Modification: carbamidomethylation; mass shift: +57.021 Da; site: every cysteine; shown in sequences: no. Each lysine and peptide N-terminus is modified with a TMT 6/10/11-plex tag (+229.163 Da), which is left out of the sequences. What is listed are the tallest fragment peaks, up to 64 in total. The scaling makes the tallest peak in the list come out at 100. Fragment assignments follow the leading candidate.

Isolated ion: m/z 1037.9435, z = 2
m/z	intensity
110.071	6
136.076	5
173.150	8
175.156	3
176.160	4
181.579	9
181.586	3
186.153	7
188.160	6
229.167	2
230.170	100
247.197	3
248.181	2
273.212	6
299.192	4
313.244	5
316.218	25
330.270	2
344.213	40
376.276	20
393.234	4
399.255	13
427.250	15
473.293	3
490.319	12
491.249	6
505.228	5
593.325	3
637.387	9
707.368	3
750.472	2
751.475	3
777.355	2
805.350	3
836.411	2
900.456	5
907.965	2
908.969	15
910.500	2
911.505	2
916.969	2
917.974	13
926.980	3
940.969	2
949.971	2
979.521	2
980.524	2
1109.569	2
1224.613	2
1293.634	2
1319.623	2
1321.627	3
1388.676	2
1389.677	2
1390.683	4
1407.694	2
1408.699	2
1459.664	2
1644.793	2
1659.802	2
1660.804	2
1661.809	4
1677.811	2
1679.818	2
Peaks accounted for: y1 +K at 376.276 | y2 +N at 490.319 | y3 +F at 637.387 | y4 +L at 750.472 | y5 +C at 910.500 | b1 +N at 344.213 | b2 +M(ox) at 491.249 | y2-NH3 at 473.293 | y6-H3PO4 at 979.521 | b2-CH4SO at 427.250 | b5-CH4SO at 805.350 | a1 at 316.218 | intact tag at 230.170 | y6-H3PO4 isotope at 980.524
Top hit: NM(ox)PS(ph)NES(ph)CLFNK (confident)
Mods: oxidation on M2, phosphorylation on S4 and phosphorylation on S7
Chemical formula: C75[13C]8H135N19[15N]2O32P2S2
Monoisotopic mass: 2073.8708 Da
Protein match: Oxidation resistance protein 1 (PF3D7_0919800, Q8I2V5)
Protein positions: 968-979
Protein's organism: Plasmodium falciparum
Measured neutral mass: 2073.872 Da

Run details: The specimen is from Plasmodium falciparum 3D7. Sample conditions: strain: 3D7 DiCre PP7-HA:loxP; material: schizonts (saponin-lysed parasite pellet); medium: RPMI 1640 with Albumax II in human erythrocytes; extract: SMOAC phosphopeptide enrichment, basic reversed-phase fractionation; tmt channels: vehicle (DMSO) vs rapamycin-induced PP7 disruption, 5 each; fraction: fraction 4. Protease used: trypsin. Spectra were recorded on Orbitrap Eclipse using HCD fragmentation.